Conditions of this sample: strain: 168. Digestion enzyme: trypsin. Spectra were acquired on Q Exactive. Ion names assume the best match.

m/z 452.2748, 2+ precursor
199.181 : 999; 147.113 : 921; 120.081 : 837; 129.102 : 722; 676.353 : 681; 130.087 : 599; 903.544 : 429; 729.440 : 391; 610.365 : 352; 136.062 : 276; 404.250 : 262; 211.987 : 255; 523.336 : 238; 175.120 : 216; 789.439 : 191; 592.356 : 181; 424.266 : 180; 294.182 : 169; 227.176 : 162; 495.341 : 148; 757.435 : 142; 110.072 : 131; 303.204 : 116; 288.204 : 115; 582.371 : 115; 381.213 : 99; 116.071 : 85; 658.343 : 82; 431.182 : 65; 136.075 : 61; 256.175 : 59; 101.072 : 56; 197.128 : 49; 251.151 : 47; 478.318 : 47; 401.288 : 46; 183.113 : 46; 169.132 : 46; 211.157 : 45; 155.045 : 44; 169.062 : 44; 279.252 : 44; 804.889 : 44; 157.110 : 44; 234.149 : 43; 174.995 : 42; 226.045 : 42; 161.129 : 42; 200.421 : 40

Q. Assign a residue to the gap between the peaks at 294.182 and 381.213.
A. The two peaks differ by 87.031; this matches serine (S), residue mass 87.032.

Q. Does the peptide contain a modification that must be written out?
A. No modification to report.

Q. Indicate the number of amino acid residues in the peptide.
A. Length: 8 residues.

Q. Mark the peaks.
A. immonium F (120.081) | y1-18 (129.102) | y1-17 (130.087) | y1 (147.113) | int VP-28 (169.132) | int VP (197.128) | b2 (256.175) | y2 (294.182) | y3 (381.213) | b4 (424.266) | a5 (495.341) | b5 (523.336) | a6 (582.371) | b6-18 (592.356) | b6 (610.365) | a7 (729.440) | b7 (757.435) | precursor (903.544)

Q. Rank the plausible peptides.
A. RVPAVSFK
Match probability: 99%